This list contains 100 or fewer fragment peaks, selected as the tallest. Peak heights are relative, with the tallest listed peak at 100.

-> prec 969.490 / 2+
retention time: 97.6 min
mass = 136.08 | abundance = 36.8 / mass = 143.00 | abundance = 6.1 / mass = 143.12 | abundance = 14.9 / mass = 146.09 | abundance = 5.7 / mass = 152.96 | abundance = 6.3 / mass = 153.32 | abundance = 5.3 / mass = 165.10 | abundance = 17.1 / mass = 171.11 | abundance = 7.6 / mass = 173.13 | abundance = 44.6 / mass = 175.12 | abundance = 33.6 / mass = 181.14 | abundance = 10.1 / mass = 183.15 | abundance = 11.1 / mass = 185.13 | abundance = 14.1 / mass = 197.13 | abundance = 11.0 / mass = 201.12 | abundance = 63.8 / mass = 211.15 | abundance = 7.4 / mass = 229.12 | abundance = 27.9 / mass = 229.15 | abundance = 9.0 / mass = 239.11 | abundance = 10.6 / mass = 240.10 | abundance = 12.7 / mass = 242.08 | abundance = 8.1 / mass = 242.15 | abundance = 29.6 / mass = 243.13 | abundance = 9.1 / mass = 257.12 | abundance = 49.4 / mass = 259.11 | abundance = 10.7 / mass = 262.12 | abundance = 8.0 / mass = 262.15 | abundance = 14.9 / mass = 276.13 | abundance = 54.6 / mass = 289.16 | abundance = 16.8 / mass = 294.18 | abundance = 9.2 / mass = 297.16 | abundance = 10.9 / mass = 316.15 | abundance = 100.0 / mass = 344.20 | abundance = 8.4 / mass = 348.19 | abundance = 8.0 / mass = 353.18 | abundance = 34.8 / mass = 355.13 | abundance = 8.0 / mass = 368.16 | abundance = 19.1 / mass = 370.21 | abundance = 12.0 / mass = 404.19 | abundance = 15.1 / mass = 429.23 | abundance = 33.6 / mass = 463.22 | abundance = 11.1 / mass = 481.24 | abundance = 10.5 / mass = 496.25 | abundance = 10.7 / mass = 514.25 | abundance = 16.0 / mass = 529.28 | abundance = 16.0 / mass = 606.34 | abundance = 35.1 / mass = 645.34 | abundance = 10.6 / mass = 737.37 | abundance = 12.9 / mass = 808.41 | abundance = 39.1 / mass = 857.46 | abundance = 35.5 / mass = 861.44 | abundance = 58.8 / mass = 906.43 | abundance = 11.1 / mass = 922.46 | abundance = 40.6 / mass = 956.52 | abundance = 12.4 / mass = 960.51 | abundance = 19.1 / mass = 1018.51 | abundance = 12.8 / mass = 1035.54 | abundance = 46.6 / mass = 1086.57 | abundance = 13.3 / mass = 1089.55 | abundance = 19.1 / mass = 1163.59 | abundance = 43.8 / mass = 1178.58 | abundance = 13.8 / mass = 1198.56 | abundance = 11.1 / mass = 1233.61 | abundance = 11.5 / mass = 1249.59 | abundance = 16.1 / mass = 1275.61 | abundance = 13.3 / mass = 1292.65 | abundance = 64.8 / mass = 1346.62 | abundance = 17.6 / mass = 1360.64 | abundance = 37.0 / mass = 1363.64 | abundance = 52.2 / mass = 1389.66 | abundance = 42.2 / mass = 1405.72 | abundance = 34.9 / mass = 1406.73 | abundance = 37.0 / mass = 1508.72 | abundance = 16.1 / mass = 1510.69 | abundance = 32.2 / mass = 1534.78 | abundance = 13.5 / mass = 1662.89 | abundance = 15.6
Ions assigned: {"y1": 175.12, "b2-NH3": 259.11, "b2": 276.13, "y2": 289.16, "int QQL": 370.21, "b3": 404.19, "y5": 606.34, "b5": 645.34, "y6": 737.37, "y7": 808.41, "y8": 922.46, "y9-NH3": 1018.51, "y9": 1035.54, "y10": 1163.59, "y11-NH3": 1275.61, "y11": 1292.65, "y12": 1405.72, "y12 M+1": 1406.73}
Suggested sequence: FQQQLEQLNAMGFLNR via the M+1 peak
Chance of being right: 0.90
Modified residues: none
Formula: C85H133N25O25S
Monoisotopic mass: 1935.9625 Da
From protein: Ubiquilin-2 (UBQLN2, Q9UHD9)
Residues: 582-597
Species: Homo sapiens
Residues the ladder does not order: F1-Q2, G12-L14

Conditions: This sample is of Homo sapiens origin. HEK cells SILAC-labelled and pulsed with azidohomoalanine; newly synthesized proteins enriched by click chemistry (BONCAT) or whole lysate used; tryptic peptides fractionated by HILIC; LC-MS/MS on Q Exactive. Conditions of this sample: material: cultured cells; fraction: HILIC fraction 8. The protein sample was treated with trypsin for digestion. Ions fragmented via HCD.